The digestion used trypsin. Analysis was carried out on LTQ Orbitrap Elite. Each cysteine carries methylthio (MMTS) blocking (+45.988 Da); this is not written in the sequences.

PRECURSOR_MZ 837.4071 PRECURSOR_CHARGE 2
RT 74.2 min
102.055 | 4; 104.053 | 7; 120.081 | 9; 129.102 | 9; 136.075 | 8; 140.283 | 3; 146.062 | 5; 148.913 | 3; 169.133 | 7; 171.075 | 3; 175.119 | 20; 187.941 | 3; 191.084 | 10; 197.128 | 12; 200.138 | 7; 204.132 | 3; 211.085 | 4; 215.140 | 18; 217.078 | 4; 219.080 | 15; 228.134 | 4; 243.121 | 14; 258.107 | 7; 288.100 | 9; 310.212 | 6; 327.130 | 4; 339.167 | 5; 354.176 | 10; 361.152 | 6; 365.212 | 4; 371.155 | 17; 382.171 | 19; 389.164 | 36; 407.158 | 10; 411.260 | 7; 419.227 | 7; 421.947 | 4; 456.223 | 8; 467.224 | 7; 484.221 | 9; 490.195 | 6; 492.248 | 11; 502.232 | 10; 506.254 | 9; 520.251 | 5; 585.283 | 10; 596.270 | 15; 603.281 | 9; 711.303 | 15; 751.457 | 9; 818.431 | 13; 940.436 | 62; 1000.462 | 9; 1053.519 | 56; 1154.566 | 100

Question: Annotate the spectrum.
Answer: imm E (102.055) | imm M (104.053) | imm Y (136.075) | y1 (175.119) | a2 (191.084) | int TL-H2O (197.128) | int TL (215.140) | b2 (219.080) | b3-H2O (288.100) | b4 (407.158) | y3 (467.224) | b5-H2O (502.232) | y4 (596.270) | b6-H2O (603.281) | y7 (940.436) | y8 (1053.519) | y9 (1154.566)

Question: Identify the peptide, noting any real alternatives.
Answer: MSSTLTLTKDEYER
Certainty: 99%
Close rivals: none found

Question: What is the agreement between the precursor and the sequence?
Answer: m/z calculated: 837.4062. Resulting error: +1.1 ppm.

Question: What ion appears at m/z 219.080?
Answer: The m/z 219.080 peak is b2, meaning the first 2 residues (MS), charge 1+.

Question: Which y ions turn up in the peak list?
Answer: y1, y3, y4, y7, y8 and y9.

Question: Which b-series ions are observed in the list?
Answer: b2 and b4.